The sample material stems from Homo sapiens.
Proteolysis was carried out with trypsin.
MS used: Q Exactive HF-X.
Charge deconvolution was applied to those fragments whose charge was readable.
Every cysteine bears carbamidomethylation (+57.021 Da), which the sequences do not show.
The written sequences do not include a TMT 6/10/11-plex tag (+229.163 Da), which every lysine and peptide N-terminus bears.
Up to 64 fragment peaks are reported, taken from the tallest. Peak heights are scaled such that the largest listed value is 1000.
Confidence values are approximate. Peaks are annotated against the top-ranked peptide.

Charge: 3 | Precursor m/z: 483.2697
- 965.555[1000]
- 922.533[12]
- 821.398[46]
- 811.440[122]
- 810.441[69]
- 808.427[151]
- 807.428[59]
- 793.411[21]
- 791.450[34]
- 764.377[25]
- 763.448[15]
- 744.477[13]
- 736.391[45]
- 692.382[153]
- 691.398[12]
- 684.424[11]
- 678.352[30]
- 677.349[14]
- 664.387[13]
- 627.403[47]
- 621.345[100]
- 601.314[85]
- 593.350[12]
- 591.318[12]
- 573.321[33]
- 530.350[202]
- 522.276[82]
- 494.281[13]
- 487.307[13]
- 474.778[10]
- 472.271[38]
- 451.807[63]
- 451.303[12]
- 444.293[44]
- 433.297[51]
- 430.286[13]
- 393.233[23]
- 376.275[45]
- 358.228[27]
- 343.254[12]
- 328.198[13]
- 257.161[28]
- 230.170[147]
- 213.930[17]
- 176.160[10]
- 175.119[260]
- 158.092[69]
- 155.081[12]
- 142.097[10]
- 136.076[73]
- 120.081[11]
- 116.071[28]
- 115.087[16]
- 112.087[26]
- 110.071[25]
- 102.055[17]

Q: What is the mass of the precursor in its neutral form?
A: Subtract 1.00728 from the m/z and multiply the result by 3: 1446.787 Da.

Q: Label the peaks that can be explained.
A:
- y1, 376.275
- y2, 433.297
- y3, 530.350
- y4, 627.403
- y5, 684.424
- b1, 358.228
- b2, 472.271
- b3, 601.314
- b4, 764.377
- b5, 821.398
- a3, 573.321
- imm E, 102.055
- imm Y, 136.076
- cleaved tag, 230.170

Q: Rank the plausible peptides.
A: QNEYGPPGK - 99%

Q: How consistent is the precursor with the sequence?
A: Compared with the calculated m/z (483.2697), the error amounts to 0.0 ppm.

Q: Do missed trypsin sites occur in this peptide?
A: Zero missed sites.

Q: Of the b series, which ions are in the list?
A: b1, b2, b3, b4 and b5.